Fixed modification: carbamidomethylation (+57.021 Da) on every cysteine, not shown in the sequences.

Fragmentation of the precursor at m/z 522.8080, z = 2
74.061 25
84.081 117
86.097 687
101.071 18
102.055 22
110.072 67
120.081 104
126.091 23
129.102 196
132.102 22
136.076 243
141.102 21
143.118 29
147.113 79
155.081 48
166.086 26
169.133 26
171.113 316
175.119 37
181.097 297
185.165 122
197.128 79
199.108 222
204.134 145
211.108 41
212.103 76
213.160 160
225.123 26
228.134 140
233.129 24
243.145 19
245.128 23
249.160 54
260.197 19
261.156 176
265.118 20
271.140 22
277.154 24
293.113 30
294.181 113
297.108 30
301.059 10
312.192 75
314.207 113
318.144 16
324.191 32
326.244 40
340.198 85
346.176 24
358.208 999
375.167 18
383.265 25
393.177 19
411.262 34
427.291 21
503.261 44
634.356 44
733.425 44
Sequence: PTIVLYPGGK
Certainty: 99%
PTMs: none
Elemental formula: C50H81N11O13
Error: -0.1 ppm
Share of listed intensity explained: 83%
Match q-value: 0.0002
Protein: Protein disulfide-isomerase (PDI1, P17967)
Position in protein: 451-460
Precursor neutral mass: 1043.601 Da
Cleavage: one end was not made by the enzyme
Stretches of unproven order: P1-T2, L5-Y6
Fragment annotation: 358.208 y(4); 86.097 L/I immonium; 171.113 a(2); 181.097 b(2)-H2O; 136.076 Y immonium; 199.108 b(2); 129.102 y(1)-H2O; 261.156 y(3); 213.160 internal-IV; 204.134 y(2); 185.165 internal-IV-CO; 84.081 K-NH3 immonium; 314.207 internal-TIV; 294.181 b(3)-H2O; 340.198 y(4)-H2O; 147.113 y(1); 212.103 internal-PGG; 312.192 b(3); 249.160 internal-LY-CO; 155.081 internal-PG; 733.425 y(7); 634.356 y(6); 326.244 internal-IVL; 411.262 b(4); 74.061 T immonium; 383.265 a(4); 277.154 internal-LY; 427.291 internal-TIVL; 243.145 y(3)-H2O; 375.167 internal-YPGG; 318.144 internal-YPG

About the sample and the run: This one is from Saccharomyces cerevisiae. Sample details: medium: YPD. Digested with trypsin. Spectra were acquired on Q Exactive HF.